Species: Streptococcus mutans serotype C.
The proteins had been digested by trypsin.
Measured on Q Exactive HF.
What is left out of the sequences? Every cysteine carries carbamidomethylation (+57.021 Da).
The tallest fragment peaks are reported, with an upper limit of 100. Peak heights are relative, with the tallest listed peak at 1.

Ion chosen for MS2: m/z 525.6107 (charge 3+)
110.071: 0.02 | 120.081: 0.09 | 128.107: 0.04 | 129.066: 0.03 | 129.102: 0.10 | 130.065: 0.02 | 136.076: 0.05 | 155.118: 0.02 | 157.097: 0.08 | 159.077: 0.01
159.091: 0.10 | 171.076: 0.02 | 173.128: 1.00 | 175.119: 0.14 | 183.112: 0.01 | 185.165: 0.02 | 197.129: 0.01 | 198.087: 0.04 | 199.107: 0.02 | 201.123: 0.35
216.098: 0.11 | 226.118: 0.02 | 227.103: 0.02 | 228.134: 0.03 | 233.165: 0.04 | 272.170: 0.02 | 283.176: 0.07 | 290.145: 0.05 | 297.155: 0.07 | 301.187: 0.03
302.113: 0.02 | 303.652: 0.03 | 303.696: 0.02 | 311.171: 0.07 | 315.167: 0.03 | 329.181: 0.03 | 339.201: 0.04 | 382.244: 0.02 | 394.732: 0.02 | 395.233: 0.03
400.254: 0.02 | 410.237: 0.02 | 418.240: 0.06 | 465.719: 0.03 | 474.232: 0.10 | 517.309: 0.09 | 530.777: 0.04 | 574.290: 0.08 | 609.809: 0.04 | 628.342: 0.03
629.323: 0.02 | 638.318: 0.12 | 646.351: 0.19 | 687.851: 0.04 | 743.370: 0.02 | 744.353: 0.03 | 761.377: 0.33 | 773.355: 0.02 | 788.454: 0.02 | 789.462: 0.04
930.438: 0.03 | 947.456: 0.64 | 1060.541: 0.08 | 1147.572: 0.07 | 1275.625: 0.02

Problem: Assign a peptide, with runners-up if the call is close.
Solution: SLVGASIWDEVKDR (prob. 99%)

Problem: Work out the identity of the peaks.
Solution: 129.066 (internal-GA); 129.102 (internal-VG-CO); 157.097 (internal-VG); 159.077 (internal-AS); 159.091 (imm. W); 173.128 (a2); 175.119 (y1); 183.112 (b2-H2O); 198.087 (internal-GAS-H2O); 201.123 (b2); 216.098 (internal-GAS); 228.134 (internal-VGA); 290.145 (y2); 302.113 (internal-WD); 315.167 (y5-NH3^2); 329.181 (internal-GASI); 339.201 (b4-H2O); 410.237 (b5-H2O); 418.240 (y3); 465.719 (y7-NH3^2); 474.232 (y7^2); 517.309 (y4); 530.777 (y8^2); 574.290 (y9^2); 609.809 (y10^2); 628.342 (y5-H2O); 629.323 (y5-NH3); 638.318 (y11^2); 646.351 (y5); 687.851 (y12^2); 743.370 (y6-H2O); 744.353 (y6-NH3); 761.377 (y6); 930.438 (y7-NH3); 947.456 (y7); 1060.541 (y8); 1147.572 (y9); 1275.625 (y11)

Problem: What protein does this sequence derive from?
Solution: Phosphate import ATP-binding protein PstB 1 (pstB1, Q8DU24), residues 128 to 141.

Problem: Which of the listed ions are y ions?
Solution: y1, y2, y3, y4, y5, y6, y7, y8, y9, y10, y11 and y12.

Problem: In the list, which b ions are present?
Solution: b2.